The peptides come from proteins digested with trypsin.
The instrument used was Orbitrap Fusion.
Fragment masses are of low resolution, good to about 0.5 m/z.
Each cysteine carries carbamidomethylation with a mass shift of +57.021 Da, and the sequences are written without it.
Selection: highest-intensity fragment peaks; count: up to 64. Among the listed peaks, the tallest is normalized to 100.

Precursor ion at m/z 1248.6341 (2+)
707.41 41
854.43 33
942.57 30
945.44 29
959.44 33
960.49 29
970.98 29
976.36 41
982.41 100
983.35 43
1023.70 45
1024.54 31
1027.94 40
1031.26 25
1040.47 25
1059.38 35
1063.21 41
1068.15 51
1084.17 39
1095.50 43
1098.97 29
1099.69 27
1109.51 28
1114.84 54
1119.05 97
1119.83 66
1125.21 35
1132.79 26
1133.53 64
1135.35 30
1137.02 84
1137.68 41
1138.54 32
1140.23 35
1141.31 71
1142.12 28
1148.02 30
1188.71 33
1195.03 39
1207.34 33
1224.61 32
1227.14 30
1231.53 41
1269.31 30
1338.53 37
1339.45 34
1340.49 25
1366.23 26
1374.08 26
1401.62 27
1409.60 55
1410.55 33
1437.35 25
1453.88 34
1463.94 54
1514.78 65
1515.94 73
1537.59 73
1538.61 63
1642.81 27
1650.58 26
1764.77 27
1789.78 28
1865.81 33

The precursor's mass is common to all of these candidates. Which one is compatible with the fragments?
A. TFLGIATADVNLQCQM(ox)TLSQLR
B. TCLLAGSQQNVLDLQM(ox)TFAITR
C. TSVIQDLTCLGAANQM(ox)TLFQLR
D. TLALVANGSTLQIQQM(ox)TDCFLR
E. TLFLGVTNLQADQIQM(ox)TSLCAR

E, peptide TLFLGVTNLQADQIQM(ox)TSLCAR. b and y ions with a match: 2 for A, 3 for B, 1 for C, 3 for D and 17 for E.

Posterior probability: 0.99
Peaks accounted for:
707.41,y6
854.43,y7
942.57,b9-17
959.44,b9
982.41,y8
983.35,y8 iso1
1068.15,y19^2
1095.50,y9
1338.53,y11
1339.45,y11 iso1
1401.62,b13
1409.60,y12
1410.55,y12 iso1
1514.78,b14
1515.94,b14 iso1
1537.59,y13
1538.61,y13 iso1
1642.81,b15
1764.77,y15
1789.78,b16
1865.81,y16